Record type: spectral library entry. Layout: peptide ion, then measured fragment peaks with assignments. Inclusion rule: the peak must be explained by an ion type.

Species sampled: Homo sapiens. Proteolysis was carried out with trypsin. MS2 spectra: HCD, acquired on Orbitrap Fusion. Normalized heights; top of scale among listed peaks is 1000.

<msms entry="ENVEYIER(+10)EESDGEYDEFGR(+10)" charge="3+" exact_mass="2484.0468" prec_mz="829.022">
<mz_array>1184.481 1121.487 1071.956 1062.948 1007.432 998.424 982.414 925.899 925.394 869.361 804.839 796.350 633.292 518.259 454.195 389.216 325.151 244.093 242.148 226.082 185.127 136.075 120.081</mz_array>
<intensity_array>158 439 861 324 1000 140 358 525 85 344 128 375 146 302 98 160 188 350 62 217 66 109 49</intensity_array>
<ion>"y10" "y18++" "y17++" "y17-H2O++" "y16++" "y16-H2O++" "y8" "y15++" "y7" "y14++" "y13++" "y6" "y5" "y4" "b4-H2O" "y3" "b3-H2O" "b2" "y2" "b2-H2O" "y1" "immonium Y" "immonium F"</ion>
</msms>
Posterior probability: 0.99

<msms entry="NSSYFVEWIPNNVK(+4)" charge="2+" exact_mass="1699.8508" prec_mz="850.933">
<mz_array>1249.697 1126.517 1102.622 1003.551 985.544 874.510 827.365 698.322 688.429 681.290 599.250 582.222 581.237 575.346 562.264 558.319 478.292 452.175 434.167 425.217 415.196 398.172 397.221 380.161 376.187 364.248 326.145 311.139 289.112 283.144 271.104 251.102 223.107 212.102 202.082 185.055 174.088 159.091 151.137 136.076 120.081</mz_array>
<intensity_array>92 19 124 162 34 117 19 19 147 23 33 31 21 1000 26 114 27 31 110 139 23 31 60 23 30 42 121 26 38 39 171 31 24 25 166 25 36 25 19 74 44</intensity_array>
<ion>"y10" "b9" "y9" "y8" "y8-H2O" "y7" "b7" "b6" "y6" "b6-NH3" "b5" "b5-NH3" "b5-H2O" "y5" "int. FVEW" "y5-NH3" "y4" "b4" "b4-H2O" "int. PNNV" "int. VEW" "int. SYF" "int. WIP" "int. SYF-H2O" "int. FVE" "y3" "int. PNN" "int. YF" "b3" "int. YF-CO" "b3-H2O" "int. SY" "int. SY-CO" "int. PN" "b2" "b2-NH3" "a2" "immonium W" "y1" "immonium Y" "immonium F"</ion>
</msms>
Posterior probability: 0.99

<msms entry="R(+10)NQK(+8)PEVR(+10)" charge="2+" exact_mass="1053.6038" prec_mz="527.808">
<mz_array>888.504 870.485 842.494 774.455 771.422 753.401 743.424 646.402 545.329 518.798 510.286 444.760 379.216 284.195 185.127 167.117</mz_array>
<intensity_array>272 142 131 53 969 204 198 76 121 1000 160 42 48 944 277 87</intensity_array>
<ion>"y7" "b7" "a7" "y6" "b6" "b6-H2O" "a6" "y5" "b4" "prec-H2O++" "y4" "y7++" "y6-NH3++" "y2" "y1" "y1-H2O"</ion>
</msms>
Posterior probability: 0.99

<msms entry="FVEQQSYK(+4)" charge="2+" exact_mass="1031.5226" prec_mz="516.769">
<mz_array>885.462 786.391 768.376 657.347 640.329 639.330 529.288 512.266 401.234 348.190 314.203 247.143 219.149 151.138 136.076 133.127 120.081</mz_array>
<intensity_array>208 1000 222 157 108 60 88 67 159 79 55 111 761 60 202 122 729</intensity_array>
<ion>"y7" "y6" "y6-H2O" "y5" "y5-NH3" "y5-H2O" "y4" "y4-NH3" "y3" "a3" "y2" "b2" "a2" "y1" "immonium Y" "y1-H2O" "immonium F"</ion>
</msms>
Posterior probability: 0.99

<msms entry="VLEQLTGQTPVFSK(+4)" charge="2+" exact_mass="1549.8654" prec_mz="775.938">
<mz_array>1338.718 1321.686 1209.668 1192.641 1081.614 968.534 950.511 867.485 682.408 596.337 583.350 581.358 563.351 484.273 470.259 385.236 371.192 353.182 342.203 287.132 258.108 243.131 242.150 240.097 238.169 214.157 213.160 185.165 120.080</mz_array>
<intensity_array>104 85 141 109 406 1000 97 708 344 161 115 770 75 111 264 185 242 107 148 66 251 57 58 248 147 63 337 467 64</intensity_array>
<ion>"y12" "y12-NH3" "y11" "y11-NH3" "y10" "y9" "y9-H2O" "y8" "y6" "y11-H2O++" "b5" "y5" "y5-H2O" "int. LEQL" "b4" "y3" "int. LEQ" "int. LEQ-H2O" "b3" "int. TGQ" "int. EQ" "int. LE" "int. QL" "int. EQ-H2O" "y2" "int. QL-CO" "b2" "a2" "immonium F"</ion>
</msms>
Posterior probability: 0.99